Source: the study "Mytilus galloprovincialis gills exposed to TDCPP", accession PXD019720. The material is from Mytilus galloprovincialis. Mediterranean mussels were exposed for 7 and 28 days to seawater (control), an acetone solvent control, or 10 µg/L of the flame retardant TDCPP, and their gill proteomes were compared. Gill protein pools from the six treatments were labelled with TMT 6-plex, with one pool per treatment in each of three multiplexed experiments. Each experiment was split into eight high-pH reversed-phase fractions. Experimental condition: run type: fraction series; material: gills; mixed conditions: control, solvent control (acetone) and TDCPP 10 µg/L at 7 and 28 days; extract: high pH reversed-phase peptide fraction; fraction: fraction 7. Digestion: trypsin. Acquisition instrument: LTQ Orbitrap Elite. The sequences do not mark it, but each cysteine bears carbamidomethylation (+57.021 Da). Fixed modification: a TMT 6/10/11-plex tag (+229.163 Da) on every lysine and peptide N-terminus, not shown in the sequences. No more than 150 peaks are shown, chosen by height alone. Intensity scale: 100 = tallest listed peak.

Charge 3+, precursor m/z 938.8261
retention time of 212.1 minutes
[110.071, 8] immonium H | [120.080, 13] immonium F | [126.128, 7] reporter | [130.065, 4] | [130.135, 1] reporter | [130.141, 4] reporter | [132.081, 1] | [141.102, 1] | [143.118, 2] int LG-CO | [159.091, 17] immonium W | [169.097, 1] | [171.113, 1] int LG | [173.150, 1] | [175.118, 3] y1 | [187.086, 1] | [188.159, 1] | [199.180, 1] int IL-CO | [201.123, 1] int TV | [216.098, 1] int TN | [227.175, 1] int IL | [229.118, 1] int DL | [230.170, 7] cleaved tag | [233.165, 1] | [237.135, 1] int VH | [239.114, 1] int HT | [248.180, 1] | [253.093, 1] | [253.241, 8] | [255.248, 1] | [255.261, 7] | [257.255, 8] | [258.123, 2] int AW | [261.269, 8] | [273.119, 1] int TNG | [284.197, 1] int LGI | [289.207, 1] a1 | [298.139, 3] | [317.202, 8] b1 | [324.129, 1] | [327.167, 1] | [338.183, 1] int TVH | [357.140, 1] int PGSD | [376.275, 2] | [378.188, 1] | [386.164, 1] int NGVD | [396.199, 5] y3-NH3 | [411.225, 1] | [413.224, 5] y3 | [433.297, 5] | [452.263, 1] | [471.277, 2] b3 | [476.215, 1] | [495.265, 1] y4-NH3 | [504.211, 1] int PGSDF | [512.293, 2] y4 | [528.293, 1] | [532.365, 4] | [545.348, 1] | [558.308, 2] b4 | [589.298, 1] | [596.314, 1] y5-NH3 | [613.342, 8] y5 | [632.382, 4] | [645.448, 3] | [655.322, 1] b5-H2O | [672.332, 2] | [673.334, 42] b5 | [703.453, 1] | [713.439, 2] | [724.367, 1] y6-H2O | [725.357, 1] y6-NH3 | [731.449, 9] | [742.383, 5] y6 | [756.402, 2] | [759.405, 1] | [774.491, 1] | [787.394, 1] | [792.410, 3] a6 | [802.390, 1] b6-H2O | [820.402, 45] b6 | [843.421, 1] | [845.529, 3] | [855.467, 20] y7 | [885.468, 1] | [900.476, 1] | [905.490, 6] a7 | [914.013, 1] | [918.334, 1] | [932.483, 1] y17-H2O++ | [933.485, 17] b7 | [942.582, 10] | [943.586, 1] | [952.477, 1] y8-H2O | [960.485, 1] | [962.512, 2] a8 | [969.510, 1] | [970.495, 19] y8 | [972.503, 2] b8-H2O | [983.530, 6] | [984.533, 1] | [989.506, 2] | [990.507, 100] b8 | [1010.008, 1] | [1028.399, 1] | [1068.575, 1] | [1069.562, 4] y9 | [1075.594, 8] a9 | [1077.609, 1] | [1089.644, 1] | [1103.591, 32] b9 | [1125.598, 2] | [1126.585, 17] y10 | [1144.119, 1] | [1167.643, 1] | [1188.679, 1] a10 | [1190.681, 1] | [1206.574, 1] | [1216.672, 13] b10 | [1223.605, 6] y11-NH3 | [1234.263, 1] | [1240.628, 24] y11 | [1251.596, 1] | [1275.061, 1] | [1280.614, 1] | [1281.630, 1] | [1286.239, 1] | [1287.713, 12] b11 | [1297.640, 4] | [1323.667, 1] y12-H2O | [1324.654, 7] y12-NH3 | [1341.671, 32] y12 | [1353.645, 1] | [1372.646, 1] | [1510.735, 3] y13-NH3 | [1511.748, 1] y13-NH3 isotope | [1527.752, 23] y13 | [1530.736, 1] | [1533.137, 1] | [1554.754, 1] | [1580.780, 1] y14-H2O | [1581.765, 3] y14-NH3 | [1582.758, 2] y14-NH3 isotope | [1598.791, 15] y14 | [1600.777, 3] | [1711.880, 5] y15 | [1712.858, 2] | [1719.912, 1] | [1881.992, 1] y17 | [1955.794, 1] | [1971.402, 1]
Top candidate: SPGSDFLGILAWTNGVDLETVHTR
Confidence: 0.99
Mods: only the fixed ones
Chemical formula: C123[13C]4H197N32[15N]O39
Precursor mass error: +0.5 ppm
Cleavages seen: 21 of 23
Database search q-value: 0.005
Species: Mytilus galloprovincialis
Order not shown by the fragments: P2-G3, H22-T23